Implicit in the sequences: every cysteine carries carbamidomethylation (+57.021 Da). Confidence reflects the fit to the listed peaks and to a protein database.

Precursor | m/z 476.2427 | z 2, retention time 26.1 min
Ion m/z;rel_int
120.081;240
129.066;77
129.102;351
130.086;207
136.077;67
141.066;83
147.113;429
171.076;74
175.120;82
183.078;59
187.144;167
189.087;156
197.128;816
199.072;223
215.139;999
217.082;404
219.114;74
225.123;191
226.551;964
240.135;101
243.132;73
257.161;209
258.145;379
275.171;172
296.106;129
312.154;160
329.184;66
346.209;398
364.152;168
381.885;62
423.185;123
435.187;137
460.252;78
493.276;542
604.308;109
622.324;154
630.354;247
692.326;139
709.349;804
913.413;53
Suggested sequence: ELSEFAQK 0.99
Mods: none | Formula: C42H66N10O15 | Precursor mass error: -0.1 ppm | Share of listed intensity explained: 68% | Backbone bonds with an ion: 6 of 7 | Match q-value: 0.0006 | Protein match: NADP-dependent oxidoreductase domain-containing protein (FOMPIDRAFT_1021762, S8G2E3) | Protein positions: 272-279
Peak identities: y1 (147.113); y2 (275.171); y3 (346.209); y4 (493.276); y5 (622.324); y6 (709.349); b2 (243.132); y1-H2O (129.102); y1-NH3 (130.086); y2-H2O (257.161); y2-NH3 (258.145); y3-NH3 (329.184); y5-H2O (604.308); y6-NH3 (692.326); b2-H2O (225.123); b3-H2O (312.154); a2 (215.139); internal SE-CO (189.087); internal SE-H2O (199.072); internal SE (217.082); internal FA (219.114); internal SEF (364.152); internal SEFA (435.187); Imm-F (120.081)

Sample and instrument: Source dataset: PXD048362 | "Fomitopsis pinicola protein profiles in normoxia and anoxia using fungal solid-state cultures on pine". Sample origin: Fomitopsis pinicola. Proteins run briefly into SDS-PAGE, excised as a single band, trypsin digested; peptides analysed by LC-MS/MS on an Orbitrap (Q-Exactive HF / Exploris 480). The protease used was trypsin. Run on Orbitrap Exploris 480.